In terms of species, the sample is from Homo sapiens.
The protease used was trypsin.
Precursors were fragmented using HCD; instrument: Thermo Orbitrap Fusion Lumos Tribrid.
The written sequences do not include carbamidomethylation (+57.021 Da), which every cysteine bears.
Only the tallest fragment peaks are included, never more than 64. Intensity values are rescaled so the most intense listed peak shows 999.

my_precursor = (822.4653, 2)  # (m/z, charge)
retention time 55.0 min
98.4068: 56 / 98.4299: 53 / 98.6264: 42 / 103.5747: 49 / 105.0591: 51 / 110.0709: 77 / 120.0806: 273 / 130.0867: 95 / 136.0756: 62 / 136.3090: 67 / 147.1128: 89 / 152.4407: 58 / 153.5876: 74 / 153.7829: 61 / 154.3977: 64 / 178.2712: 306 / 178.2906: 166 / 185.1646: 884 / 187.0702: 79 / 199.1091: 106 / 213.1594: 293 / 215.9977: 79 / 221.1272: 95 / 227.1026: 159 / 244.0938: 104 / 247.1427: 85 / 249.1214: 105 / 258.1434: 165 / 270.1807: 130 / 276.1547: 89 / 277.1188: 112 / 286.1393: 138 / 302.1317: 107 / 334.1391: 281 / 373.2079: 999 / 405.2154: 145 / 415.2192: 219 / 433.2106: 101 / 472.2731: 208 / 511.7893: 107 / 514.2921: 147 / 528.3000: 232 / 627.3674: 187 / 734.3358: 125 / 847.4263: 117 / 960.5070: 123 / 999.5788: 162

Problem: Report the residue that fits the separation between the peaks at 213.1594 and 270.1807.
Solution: The residue mass of glycine (G) is 57.0215, which matches the gap of 57.0213.

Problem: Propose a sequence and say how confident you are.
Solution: LVGEFVSDVLLVPEK (confidence 99%)

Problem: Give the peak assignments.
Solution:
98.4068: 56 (unknown) / 98.4299: 53 (unknown) / 98.6264: 42 (unknown) / 103.5747: 49 (unknown) / 105.0591: 51 (unknown) / 110.0709: 77 (unknown) / 120.0806: 273 (imm(F)) / 130.0867: 95 (y1-NH3+) / 136.0756: 62 (unknown) / 136.3090: 67 (unknown) / 147.1128: 89 (y1+) / 152.4407: 58 (unknown) / 153.5876: 74 (unknown) / 153.7829: 61 (unknown) / 154.3977: 64 (unknown) / 178.2712: 306 (unknown) / 178.2906: 166 (unknown) / 185.1646: 884 (a2+) / 187.0702: 79 (GE internal) / 199.1091: 106 (PE-CO internal) / 213.1594: 293 (b2+) / 215.9977: 79 (unknown) / 221.1272: 95 (unknown) / 227.1026: 159 (PE internal) / 244.0938: 104 (unknown) / 247.1427: 85 (FV internal) / 249.1214: 105 (EF-CO internal) / 258.1434: 165 (y2-H2O+) / 270.1807: 130 (b3+) / 276.1547: 89 (y2+) / 277.1188: 112 (EF internal) / 286.1393: 138 (VGE internal) / 302.1317: 107 (VSD internal) / 334.1391: 281 (GEF internal) / 373.2079: 999 (y3+) / 405.2154: 145 (unknown) / 415.2192: 219 (SDVL internal) / 433.2106: 101 (VGEF internal) / 472.2731: 208 (y4+) / 511.7893: 107 (unknown) / 514.2921: 147 (unknown) / 528.3000: 232 (unknown) / 627.3674: 187 (unknown) / 734.3358: 125 (unknown) / 847.4263: 117 (b8+) / 960.5070: 123 (unknown) / 999.5788: 162 (y9+)

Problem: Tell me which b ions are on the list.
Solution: b2, b3 and b8.

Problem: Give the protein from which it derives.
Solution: Amyloid beta precursor like protein 2 (APLP2, Q06481), residues 134 to 148.